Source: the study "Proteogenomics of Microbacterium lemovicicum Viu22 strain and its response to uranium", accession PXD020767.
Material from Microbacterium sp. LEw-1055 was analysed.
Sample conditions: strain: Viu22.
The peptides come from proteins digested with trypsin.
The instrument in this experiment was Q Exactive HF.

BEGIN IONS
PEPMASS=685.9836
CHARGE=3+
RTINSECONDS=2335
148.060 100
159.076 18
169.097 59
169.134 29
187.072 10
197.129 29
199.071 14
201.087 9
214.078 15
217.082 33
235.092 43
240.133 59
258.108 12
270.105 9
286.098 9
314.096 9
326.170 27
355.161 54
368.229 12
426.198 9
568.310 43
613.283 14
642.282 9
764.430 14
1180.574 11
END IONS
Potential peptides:
1. AEKPAAPVESAEPAADATDSE, probability 0.90
PTMs: none
Calculated monoisotopic mass: 2054.9280 Da
Precursor error: +0.5 ppm
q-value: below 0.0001
Fragment matches:
148.06  y1
235.09  y2
201.09  b2
568.31  b6
764.43  b8
1180.57  b12
217.08  y2-H2O
240.13  b5-H2O²⁺
159.08  internal SA
169.10  internal PA
169.13  internal PV-CO
187.07  internal AD
197.13  internal PV
258.11  internal AAD
326.17  internal PVE
355.16  internal PAAD
368.23  internal KPAA
426.20  internal PAADA
613.28  internal PVESAE